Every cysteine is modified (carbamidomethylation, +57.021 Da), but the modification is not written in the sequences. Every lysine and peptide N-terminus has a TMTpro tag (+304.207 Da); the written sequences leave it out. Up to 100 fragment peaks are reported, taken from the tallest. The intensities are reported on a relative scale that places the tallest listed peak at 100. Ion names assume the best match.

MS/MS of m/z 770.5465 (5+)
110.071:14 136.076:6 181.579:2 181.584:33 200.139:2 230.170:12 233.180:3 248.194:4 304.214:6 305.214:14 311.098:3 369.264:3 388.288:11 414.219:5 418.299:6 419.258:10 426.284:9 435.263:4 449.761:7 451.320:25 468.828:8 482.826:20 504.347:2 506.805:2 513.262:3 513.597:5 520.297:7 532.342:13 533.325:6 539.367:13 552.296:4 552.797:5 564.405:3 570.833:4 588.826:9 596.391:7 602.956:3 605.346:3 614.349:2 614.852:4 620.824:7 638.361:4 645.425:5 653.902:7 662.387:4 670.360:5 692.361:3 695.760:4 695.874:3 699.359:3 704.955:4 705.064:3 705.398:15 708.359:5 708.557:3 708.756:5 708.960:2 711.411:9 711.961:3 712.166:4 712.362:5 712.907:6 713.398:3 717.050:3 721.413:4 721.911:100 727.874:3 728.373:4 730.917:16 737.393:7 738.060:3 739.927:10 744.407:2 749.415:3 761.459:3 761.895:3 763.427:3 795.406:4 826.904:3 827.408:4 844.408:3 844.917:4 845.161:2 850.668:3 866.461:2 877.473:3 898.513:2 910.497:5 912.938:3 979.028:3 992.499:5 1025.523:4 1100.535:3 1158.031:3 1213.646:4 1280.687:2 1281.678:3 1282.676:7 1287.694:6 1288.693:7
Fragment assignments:
110.071,Imm-H
304.214,y2++
305.214,whole tag
369.264,b1++
414.219,y7+++
426.284,b2++
435.263,y4++
451.320,y1
482.826,b3++
520.297,y6-CH4SO++
539.367,b4++
552.296,y6++
588.826,y7-CH4SO++
596.391,b5++
620.824,y7++
638.361,y8-CH4SO++
653.902,b6++
670.360,y8++
695.874,y9-CH4SO++
711.411,b7++
727.874,y9++
728.373,y9++ isotope
730.917,b8-H2O++
739.927,b8++
826.904,y11-H3PO4++
827.408,y11-H3PO4++ isotope
Putative peptide: KNILNDDGS[Phospho]S[Phospho]DGNDT[Phospho]DVHSM[Oxidation]FDRK
Match probability: 90%
Formula: C132[13C]21H248N37[15N]6O63P3S; Monoisotopic mass: 3847.6984 Da; Error: -0.6 ppm; Share of listed intensity explained: 32%; Backbone bonds with an ion: 15 of 23; Protein: cAMP-dependent protein kinase regulatory subunit (PF3D7_1223100, Q7KQK0); Location: 105-128; Residues whose order the peaks leave open: S9-T15, S19-M20, F21-D22

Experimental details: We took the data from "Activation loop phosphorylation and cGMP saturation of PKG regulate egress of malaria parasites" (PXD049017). The origin of the sample is Plasmodium falciparum 3D7. The enzyme used for digestion was trypsin. Spectra from Orbitrap Eclipse, fragmentation method HCD.